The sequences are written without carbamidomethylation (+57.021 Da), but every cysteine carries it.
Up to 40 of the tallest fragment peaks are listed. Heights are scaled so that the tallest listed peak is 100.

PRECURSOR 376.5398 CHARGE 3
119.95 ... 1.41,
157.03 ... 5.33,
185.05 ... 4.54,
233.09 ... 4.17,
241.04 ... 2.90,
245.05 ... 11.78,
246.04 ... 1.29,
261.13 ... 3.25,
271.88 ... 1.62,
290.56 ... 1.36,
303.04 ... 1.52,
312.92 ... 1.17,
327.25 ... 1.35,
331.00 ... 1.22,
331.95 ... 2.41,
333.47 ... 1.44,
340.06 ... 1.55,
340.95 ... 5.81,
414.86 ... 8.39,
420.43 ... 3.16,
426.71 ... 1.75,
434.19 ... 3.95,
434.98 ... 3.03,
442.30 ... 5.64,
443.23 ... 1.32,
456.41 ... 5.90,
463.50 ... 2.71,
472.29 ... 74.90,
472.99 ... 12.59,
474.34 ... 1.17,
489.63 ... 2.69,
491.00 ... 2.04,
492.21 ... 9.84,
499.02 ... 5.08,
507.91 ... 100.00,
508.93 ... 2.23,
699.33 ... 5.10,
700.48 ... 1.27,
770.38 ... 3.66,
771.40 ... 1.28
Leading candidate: LADLARKDPE
Confidence: 99%
Molecular formula: C48H82N14O17
Precursor mass error: -0.6 ppm
Share of listed intensity explained: 68%
Bonds covered: 5 of 9
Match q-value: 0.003
From protein: Actin-related protein 2/3 complex subunit 2 (arc2, O14241)
Measured neutral mass: 1126.598 Da
Order taken from the database: L4-D8
Ions assigned: 157.03 a2, 185.05 b2, 245.05 y2, 414.86 y7(2+), 442.30 b8(2+), 472.29 y8(2+), 491.00 b9(2+), 507.91 y9(2+)

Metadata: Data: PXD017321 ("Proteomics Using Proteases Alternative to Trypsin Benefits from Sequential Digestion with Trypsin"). Material from Schizosaccharomyces pombe OY26 was analysed. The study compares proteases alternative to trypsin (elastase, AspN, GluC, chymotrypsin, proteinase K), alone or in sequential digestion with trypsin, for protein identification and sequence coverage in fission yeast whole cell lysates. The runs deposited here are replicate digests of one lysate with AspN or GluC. enzyme=Glu-C. Spectra were recorded on LTQ Orbitrap Elite using CID fragmentation. Expect fragment mass errors of up to 0.5 m/z.